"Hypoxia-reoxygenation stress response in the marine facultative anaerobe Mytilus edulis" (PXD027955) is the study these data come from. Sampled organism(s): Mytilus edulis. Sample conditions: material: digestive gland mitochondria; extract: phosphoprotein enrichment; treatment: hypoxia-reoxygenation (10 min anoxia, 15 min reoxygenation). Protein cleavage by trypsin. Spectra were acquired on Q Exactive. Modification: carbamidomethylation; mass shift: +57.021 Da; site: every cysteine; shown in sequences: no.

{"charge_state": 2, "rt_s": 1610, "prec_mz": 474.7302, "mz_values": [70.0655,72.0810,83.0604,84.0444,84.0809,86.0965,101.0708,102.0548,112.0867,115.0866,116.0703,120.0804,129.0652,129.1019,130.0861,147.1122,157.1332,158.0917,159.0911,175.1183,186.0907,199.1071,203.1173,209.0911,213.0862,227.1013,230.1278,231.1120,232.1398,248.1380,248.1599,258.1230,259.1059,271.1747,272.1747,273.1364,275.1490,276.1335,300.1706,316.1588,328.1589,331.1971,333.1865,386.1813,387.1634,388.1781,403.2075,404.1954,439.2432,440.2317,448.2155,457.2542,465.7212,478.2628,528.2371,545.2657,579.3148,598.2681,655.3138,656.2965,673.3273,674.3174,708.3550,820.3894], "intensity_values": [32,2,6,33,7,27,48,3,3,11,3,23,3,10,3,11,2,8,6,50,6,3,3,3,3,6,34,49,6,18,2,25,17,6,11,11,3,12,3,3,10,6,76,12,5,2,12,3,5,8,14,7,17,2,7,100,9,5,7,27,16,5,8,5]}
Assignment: QFQPDTGR
Match confidence: almost certain, 99%
Chemical formula: C40H61N13O14
Theoretical neutral mass: 947.4461 Da
Share of listed intensity explained: 67%
Protein match: pyruvate carboxylase (MEDL_25754, A0A8S3RTJ0)
Measured neutral mass: 947.446 Da
Order not fixed by the main ion series: none
Assignments: 175.12 = y1 | 232.14 = y2 | 333.19 = y3 | 448.22 = y4 | 545.27 = y5 | 273.14 = y5(2+) | 673.33 = y6 | 820.39 = y7 | 276.13 = b2 | 404.20 = b3 | 158.09 = y1-NH3 | 316.16 = y3-NH3 | 528.24 = y5-NH3 | 655.31 = y6-H2O | 656.30 = y6-NH3 | 328.16 = y6-H2O(2+) | 258.12 = b2-H2O | 259.11 = b2-NH3 | 386.18 = b3-H2O | 387.16 = b3-NH3 | 101.07 = a1 | 248.14 = a2 | 465.72 = p-H2O(2+) | 213.09 = internal PD | 70.07 = P immonium | 84.04 = Q-NH3 immonium | 112.09 = R-NH3 immonium | 120.08 = F immonium